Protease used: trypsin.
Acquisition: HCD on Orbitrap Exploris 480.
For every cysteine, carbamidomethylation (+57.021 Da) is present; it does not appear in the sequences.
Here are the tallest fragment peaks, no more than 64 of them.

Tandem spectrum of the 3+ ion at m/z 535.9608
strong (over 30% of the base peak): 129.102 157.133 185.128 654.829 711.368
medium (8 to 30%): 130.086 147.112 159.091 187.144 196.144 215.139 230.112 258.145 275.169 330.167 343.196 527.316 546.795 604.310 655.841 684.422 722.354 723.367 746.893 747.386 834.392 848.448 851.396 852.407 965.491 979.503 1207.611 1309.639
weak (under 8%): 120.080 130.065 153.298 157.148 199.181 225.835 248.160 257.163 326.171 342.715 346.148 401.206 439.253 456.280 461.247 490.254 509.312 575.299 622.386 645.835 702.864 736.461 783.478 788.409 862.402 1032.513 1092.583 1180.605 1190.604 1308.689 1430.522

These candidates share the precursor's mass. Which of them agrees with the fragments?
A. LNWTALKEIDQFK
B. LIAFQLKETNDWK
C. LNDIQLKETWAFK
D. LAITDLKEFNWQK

D, LAITDLKEFNWQK. Number of matched b and y ions: 2 for A, 3 for B, 2 for C and 16 for D.

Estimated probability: 99%
Ion assignments:
| m/z | ion |
|---|---|
| 147.112 | y1 |
| 275.169 | y2 |
| 461.247 | y3 |
| 575.299 | y4 |
| 722.354 | y5 |
| 851.396 | y6 |
| 979.503 | y7 |
| 490.254 | y7 2+ |
| 1092.583 | y8 |
| 546.795 | y8 2+ |
| 1207.611 | y9 |
| 604.310 | y9 2+ |
| 654.829 | y10 2+ |
| 711.368 | y11 2+ |
| 746.893 | y12 2+ |
| 185.128 | b2 |
| 129.102 | y1-H2O |
| 130.086 | y1-NH3 |
| 258.145 | y2-NH3 |
| 834.392 | y6-NH3 |
| 1190.604 | y9-NH3 |
| 645.835 | y10-H2O 2+ |
| 702.864 | y11-NH3 2+ |
| 157.133 | a2 |
| 187.144 | int. IT-CO |
| 215.139 | int. IT |
| 330.167 | int. ITD |
| 120.080 | imm F |
| 159.091 | imm W |
| 852.407 | y6 13C |